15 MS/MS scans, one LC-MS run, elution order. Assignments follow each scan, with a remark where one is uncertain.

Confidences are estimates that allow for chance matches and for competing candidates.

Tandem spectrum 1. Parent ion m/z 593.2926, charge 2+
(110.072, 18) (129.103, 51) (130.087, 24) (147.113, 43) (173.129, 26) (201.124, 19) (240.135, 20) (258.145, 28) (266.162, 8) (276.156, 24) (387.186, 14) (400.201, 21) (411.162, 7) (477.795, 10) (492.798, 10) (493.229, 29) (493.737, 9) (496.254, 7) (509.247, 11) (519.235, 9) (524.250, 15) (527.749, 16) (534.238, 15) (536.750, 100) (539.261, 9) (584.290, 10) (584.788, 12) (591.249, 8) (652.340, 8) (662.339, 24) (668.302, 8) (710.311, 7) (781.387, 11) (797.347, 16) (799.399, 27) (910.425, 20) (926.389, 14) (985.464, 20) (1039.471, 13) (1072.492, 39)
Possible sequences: {"ISGEHKEEEK": "very high"}
PTMs: none
Explained intensity: 86%
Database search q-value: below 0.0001
Fragment matches:
mz,ion
110.07,imm(H)
129.10,y1-H2O
130.09,y1-NH3
147.11,y1
173.13,a2
201.12,b2
240.14,b3-H2O
258.15,b3
266.16,HK internal
276.16,y2
387.19,b4
400.20,y6++
411.16,SGEH internal
493.23,y8++
496.25,a5
524.25,b5
527.75,y9-H2O++
534.24,y4
536.75,y9++
584.29,precursor-H2O++
584.79,precursor-NH3++
652.34,b6
662.34,y5
781.39,b7
799.40,y6
910.43,b8
985.46,y8
1039.47,b9
1072.49,y9

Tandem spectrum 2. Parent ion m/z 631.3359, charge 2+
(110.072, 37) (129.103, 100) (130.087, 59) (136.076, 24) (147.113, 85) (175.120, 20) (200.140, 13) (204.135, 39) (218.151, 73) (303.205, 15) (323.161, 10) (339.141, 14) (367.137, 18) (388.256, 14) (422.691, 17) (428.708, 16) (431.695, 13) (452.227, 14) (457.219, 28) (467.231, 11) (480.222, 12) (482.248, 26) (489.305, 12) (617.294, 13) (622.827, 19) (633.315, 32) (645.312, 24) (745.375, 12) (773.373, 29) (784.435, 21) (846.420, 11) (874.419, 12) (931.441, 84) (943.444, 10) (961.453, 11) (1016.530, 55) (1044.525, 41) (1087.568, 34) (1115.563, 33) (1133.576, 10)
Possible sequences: {"RGGPNYQTGLAK": "very high"}
PTMs: none
Explained intensity: 73%
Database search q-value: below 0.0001
Fragment matches:
mz,ion
129.10,y1-H2O
130.09,y1-NH3
136.08,imm(Y)
147.11,y1
200.14,y2-H2O
218.15,y2
323.16,b6++
388.26,y4
428.71,b8-H2O++
457.22,b9-H2O++
482.25,b5
489.31,y5
622.83,precursor-NH3++
645.31,b6
745.38,a7
773.37,b7
846.42,a8
874.42,b8
931.44,b9
1016.53,a10
1044.53,b10
1087.57,a11
1115.56,b11

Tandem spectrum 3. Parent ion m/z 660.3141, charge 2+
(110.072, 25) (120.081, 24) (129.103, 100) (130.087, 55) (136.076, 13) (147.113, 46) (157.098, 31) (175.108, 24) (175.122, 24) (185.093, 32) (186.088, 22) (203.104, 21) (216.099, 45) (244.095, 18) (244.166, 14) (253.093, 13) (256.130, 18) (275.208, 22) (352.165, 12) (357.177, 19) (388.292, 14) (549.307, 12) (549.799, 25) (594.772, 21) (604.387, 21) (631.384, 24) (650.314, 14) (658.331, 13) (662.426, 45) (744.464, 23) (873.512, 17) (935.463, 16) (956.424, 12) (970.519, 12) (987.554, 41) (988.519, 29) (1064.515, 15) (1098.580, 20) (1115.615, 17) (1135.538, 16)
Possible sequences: {"SPAEEEWSTKR": "high"}
PTMs: none
Explained intensity: 15%
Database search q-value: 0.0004
Fragment matches:
mz,ion
157.10,a2
175.12,y1
185.09,b2
256.13,b3
935.46,y7
1064.52,y8
1135.54,y9

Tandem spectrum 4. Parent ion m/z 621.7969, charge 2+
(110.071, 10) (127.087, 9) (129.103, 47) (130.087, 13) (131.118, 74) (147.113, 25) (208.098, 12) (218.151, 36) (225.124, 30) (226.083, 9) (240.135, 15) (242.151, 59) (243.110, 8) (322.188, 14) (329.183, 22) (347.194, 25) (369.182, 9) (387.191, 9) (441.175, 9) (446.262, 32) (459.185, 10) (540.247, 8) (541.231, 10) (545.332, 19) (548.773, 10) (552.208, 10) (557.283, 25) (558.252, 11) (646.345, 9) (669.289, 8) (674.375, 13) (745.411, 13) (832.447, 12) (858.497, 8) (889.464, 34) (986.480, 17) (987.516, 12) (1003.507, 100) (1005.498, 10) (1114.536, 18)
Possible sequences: {"GPSGEQIHDFR": "low", "GPSGEQLHDFR": "very low"}
These differ only by I and L, which have the same mass.
Fragment matches (best match):
mz,ion
110.07,imm(H)
127.09,a2
322.19,y2

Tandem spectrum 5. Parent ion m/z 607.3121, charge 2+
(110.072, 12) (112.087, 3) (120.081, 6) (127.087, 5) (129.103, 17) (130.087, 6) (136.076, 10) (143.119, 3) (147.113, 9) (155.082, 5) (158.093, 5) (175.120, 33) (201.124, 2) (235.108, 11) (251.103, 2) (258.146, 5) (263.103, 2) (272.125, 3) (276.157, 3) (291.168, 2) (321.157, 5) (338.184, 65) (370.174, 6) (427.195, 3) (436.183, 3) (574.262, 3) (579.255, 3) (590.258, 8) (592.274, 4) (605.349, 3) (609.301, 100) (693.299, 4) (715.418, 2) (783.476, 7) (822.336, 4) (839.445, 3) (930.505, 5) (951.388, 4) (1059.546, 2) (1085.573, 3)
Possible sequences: {"GPESQENIAIR": "high"}
PTMs: none
Explained intensity: 16%
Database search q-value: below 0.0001
Fragment matches:
mz,ion
112.09,imm(R-NH3)
127.09,a2
155.08,b2
158.09,y1-NH3
175.12,y1
715.42,y6
930.51,y8
1059.55,y9

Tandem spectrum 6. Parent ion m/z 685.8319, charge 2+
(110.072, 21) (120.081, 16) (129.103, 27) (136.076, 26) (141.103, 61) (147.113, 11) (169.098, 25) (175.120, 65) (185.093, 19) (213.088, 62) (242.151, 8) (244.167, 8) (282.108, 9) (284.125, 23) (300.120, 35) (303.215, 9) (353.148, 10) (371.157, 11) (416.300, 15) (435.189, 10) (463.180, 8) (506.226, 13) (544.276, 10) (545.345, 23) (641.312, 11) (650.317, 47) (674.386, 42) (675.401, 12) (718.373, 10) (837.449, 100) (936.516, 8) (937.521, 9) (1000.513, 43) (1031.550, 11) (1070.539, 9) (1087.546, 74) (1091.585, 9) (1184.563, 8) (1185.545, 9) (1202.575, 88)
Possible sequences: {"APDSYYEELKR": "very high"}
PTMs: none
Explained intensity: 81%
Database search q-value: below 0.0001
Fragment matches:
mz,ion
136.08,imm(Y)
141.10,a2
169.10,b2
175.12,y1
185.09,PD-CO internal
213.09,PD internal
282.11,PDS-H2O internal
284.13,b3
300.12,PDS internal
303.22,y2
353.15,b4-H2O
371.16,b4
416.30,y3
544.28,y8++
545.35,y4
641.31,y10-H2O++
650.32,y10++
674.39,y5
837.45,y6
1000.51,y7
1087.55,y8
1184.56,y9-H2O
1185.55,y9-NH3
1202.58,y9

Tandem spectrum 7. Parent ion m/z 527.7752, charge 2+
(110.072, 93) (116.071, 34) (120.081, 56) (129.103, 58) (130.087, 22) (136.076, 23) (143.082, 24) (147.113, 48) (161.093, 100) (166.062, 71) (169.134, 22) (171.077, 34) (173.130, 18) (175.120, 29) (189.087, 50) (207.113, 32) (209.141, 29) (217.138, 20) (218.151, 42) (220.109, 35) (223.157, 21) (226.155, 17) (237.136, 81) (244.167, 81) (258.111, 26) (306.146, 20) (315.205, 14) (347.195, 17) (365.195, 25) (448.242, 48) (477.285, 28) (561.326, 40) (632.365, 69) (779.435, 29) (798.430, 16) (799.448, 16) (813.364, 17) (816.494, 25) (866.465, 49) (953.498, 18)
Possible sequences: {"TSSFALTEAK": "very high"}
PTMs: none
Explained intensity: 48%
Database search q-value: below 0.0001
Fragment matches:
mz,ion
120.08,imm(F)
129.10,y1-H2O
130.09,y1-NH3
147.11,y1
161.09,a2
171.08,b2-H2O
189.09,b2
218.15,y2
258.11,b3-H2O
306.15,SFA internal
347.20,y3
448.24,y4
561.33,y5
632.37,y6
779.44,y7
866.47,y8
953.50,y9

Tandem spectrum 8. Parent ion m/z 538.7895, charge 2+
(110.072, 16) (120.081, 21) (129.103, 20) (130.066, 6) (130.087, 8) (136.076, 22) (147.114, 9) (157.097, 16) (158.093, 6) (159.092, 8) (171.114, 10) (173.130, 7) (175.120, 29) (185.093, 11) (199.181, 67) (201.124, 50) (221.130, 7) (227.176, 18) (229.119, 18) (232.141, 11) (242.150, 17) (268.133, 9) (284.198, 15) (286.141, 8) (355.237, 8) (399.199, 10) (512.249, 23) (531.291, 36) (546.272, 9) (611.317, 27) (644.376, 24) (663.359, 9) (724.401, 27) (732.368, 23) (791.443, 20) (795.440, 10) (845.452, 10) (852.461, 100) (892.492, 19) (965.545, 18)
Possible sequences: {"SPTFLGLEGR": "very high"}
PTMs: none
Explained intensity: 30%
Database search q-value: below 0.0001
Fragment matches:
mz,ion
120.08,imm(F)
157.10,a2
158.09,y1-NH3
175.12,y1
185.09,b2
232.14,y2
268.13,b3-H2O
284.20,LGL internal
286.14,b3
531.29,y5
644.38,y6
791.44,y7
845.45,b8
892.49,y8

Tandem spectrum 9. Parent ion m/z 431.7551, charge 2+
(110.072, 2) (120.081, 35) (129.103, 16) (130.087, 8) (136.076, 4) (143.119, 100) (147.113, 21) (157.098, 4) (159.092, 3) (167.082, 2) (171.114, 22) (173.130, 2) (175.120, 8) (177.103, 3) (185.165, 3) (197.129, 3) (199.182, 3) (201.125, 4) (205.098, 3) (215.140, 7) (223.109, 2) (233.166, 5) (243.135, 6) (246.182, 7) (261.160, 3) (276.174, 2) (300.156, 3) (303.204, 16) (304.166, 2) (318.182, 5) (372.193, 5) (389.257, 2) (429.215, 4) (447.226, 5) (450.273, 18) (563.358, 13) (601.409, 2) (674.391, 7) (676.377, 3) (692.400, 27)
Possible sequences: {"GLELFGVK": "low", "GLEIFGVK": "low"}
These differ only by I and L, which have the same mass.
Fragment matches (best match):
mz,ion
120.08,imm(F)
129.10,y1-H2O
130.09,y1-NH3
143.12,a2
147.11,y1
157.10,GV internal
171.11,b2
177.10,FG-CO internal
205.10,FG internal
215.14,LE-CO internal
233.17,LF-CO internal
243.14,LE internal
246.18,y2
261.16,LF internal
300.16,b3
303.20,y3
304.17,FGV internal
318.18,LFG internal
447.23,ELFG internal
450.27,y4
563.36,y5
674.39,y6-H2O
692.40,y6

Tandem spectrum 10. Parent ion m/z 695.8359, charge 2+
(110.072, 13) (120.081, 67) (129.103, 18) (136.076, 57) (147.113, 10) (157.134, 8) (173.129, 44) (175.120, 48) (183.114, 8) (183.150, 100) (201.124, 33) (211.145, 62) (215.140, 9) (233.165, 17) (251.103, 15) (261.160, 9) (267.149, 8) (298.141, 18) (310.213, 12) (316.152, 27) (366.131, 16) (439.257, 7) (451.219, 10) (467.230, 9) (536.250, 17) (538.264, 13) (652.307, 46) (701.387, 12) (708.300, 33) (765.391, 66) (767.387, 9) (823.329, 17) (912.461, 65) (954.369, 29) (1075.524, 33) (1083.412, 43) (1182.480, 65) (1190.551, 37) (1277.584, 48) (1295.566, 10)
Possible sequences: {"ISDYFLNAYER": "very high"}
PTMs: none
Explained intensity: 57%
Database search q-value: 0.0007
Fragment matches:
mz,ion
120.08,imm(F)
136.08,imm(Y)
173.13,a2
175.12,y1
183.11,b2-H2O
201.12,b2
233.17,FL-CO internal
261.16,FL internal
298.14,b3-H2O
316.15,b3
366.13,SDY internal
467.23,y3
538.26,y4
652.31,y5
765.39,y6
912.46,y7
1075.52,y8
1190.55,y9
1277.58,y10

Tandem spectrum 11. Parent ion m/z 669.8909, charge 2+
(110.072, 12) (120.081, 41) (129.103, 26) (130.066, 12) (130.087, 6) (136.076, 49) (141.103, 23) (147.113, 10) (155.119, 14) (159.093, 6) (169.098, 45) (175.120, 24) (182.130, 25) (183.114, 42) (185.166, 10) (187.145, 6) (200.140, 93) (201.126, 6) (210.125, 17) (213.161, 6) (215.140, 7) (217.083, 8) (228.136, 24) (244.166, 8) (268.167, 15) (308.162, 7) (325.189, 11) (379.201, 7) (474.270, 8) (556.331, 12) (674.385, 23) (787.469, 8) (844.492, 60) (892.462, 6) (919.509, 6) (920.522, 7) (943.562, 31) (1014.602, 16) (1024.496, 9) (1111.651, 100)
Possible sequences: {"QVPAVGISLGIER": "very high"}
PTMs: none
Explained intensity: 68%
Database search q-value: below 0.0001
Fragment matches:
mz,ion
141.10,PA-CO internal
169.10,PA internal
175.12,y1
183.11,IS-H2O internal
200.14,a2
201.13,IS internal
210.13,b2-H2O
228.14,b2
268.17,VPA internal
308.16,b3-NH3
325.19,b3
379.20,b4-NH3
474.27,y4
556.33,y11++
674.39,y6
787.47,y7
844.49,y8
943.56,y9
1014.60,y10
1111.65,y11

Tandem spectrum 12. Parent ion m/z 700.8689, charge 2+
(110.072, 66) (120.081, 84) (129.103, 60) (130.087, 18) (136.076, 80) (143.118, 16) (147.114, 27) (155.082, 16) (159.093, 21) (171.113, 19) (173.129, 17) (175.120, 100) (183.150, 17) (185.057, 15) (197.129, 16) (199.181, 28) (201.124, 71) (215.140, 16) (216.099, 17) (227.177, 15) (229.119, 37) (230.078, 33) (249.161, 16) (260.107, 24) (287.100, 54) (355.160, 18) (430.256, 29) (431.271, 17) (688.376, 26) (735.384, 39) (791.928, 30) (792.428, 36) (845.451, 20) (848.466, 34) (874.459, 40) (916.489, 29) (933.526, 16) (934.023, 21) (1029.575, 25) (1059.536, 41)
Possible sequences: {"DILGQWTNQGIR": "high"}
PTMs: none
Explained intensity: 26%
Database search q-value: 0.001
Fragment matches:
mz,ion
159.09,imm(W)
175.12,y1
201.12,a2
229.12,b2
688.38,y6
874.46,y7
1059.54,y9

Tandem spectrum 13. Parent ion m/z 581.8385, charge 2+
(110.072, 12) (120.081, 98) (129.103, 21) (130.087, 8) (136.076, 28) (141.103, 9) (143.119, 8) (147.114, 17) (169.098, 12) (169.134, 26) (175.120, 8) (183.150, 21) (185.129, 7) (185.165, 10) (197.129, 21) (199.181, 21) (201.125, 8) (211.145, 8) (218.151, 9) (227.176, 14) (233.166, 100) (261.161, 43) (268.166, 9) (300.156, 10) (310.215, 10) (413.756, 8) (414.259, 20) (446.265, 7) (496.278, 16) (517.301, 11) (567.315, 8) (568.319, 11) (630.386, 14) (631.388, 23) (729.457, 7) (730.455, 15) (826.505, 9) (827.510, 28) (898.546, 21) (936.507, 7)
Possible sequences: {"LLALIDDVYK": "low"}
Fragment matches:
mz,ion
129.10,y1-H2O
130.09,y1-NH3
136.08,imm(Y)
147.11,y1
199.18,a2
227.18,b2
936.51,y8

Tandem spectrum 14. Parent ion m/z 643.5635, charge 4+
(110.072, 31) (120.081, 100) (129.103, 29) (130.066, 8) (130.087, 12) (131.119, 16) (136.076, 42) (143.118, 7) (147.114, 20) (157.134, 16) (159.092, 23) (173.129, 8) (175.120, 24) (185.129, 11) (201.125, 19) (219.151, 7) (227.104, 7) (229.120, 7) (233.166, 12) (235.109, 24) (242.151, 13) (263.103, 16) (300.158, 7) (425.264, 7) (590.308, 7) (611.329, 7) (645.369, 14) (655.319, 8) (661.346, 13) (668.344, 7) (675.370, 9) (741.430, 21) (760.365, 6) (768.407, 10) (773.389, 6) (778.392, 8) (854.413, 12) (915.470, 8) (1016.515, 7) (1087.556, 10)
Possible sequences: {"LQPGYDHSYYFIATFIDDHIR": "high"}
PTMs: none
Explained intensity: 51%
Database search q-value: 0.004
Fragment matches:
mz,ion
110.07,imm(H)
120.08,imm(F)
136.08,imm(Y)
157.13,IA-CO internal
175.12,y1
185.13,IA internal
201.13,ID-CO internal
229.12,ID internal
242.15,b2
425.26,y3
655.32,y5
768.41,y6
915.47,y7
1016.52,y8
1087.56,y9

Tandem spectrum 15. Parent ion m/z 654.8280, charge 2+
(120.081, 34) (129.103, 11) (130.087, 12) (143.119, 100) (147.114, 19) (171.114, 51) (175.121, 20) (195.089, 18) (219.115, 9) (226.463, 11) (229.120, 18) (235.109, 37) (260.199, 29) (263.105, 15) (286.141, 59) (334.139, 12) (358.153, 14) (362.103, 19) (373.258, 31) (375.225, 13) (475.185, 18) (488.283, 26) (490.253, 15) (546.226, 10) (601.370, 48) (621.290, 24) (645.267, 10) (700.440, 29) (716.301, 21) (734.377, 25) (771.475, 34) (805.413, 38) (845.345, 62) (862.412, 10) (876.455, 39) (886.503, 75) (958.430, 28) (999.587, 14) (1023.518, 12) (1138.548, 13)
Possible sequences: {"GLDFAALMDDIK": "very high"}
PTMs: none
Explained intensity: 57%
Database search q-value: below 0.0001
Fragment matches:
mz,ion
120.08,imm(F)
129.10,y1-H2O
130.09,y1-NH3
143.12,a2
147.11,y1
171.11,b2
219.12,FA internal
229.12,LD internal
235.11,DF-CO internal
260.20,y2
263.11,DF internal
286.14,b3
334.14,DFA internal
362.10,MDD internal
375.23,y3
475.19,LMDD internal
490.25,y4
621.29,y5
734.38,y6
805.41,y7
876.46,y8
1023.52,y9
1138.55,y10

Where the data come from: Proteins were cut into peptides with trypsin. Peptides were fragmented with HCD.